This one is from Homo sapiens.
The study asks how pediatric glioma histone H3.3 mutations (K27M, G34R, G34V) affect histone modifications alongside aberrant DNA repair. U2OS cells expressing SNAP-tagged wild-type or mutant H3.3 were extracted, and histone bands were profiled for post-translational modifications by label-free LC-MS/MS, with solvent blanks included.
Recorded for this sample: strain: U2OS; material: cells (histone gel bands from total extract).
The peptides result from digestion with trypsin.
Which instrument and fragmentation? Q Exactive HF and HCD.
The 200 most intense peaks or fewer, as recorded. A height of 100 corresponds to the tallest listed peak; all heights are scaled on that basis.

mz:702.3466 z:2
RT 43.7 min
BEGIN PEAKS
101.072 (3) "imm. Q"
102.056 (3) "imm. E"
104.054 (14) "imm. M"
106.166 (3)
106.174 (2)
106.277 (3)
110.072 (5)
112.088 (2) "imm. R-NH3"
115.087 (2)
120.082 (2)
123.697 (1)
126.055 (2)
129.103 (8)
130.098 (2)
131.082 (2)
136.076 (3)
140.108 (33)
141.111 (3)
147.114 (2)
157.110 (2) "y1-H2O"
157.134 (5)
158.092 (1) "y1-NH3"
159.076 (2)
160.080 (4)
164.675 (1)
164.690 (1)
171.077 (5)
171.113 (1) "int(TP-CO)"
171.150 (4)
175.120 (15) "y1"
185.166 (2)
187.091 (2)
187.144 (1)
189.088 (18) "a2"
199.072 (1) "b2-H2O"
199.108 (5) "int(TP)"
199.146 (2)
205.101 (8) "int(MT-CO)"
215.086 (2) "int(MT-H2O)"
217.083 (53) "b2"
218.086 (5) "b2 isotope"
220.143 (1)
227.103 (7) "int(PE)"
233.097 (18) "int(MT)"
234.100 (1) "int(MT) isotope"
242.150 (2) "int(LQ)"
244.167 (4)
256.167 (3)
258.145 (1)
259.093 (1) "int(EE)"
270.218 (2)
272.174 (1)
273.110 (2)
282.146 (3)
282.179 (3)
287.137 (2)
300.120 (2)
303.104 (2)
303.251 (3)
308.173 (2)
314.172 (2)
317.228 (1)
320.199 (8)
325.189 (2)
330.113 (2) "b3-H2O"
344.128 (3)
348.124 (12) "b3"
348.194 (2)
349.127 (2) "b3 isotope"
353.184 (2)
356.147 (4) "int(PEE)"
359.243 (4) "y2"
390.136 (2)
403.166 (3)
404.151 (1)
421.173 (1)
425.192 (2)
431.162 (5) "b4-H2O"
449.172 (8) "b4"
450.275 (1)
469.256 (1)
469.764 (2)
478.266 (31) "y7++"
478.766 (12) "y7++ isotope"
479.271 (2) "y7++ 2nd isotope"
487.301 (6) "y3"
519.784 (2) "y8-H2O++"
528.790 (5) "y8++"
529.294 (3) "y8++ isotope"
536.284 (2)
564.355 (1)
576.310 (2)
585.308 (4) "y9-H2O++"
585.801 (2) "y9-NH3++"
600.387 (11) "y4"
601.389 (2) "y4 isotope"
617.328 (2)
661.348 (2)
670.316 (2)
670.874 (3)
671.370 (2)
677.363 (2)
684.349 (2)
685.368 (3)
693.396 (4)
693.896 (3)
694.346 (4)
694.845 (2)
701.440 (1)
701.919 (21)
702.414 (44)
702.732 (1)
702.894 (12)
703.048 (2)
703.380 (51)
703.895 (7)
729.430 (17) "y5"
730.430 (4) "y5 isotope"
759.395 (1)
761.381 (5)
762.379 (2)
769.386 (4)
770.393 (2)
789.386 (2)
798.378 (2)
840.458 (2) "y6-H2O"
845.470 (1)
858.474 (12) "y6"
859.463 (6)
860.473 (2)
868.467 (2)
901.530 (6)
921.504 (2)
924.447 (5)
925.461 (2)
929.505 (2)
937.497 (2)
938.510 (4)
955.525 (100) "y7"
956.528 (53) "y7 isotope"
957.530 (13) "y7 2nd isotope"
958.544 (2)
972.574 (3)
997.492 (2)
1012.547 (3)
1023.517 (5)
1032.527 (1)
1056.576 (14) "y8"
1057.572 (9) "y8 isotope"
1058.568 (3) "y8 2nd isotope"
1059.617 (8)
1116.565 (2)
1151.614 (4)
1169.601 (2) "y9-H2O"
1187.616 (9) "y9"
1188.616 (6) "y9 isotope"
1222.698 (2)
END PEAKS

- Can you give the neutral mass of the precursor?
  Taking the proton mass 1.00728 off the m/z and then multiplying by 2 gives 1402.679 Da.

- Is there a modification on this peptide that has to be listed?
  Yes, modified as follows: propionylation on K10.

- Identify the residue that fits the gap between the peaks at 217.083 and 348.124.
  A difference of 131.041 is observed; it matches methionine (M), residue mass 131.040.

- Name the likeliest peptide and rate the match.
  SEMTPEELQK[Propionyl]R, 0.90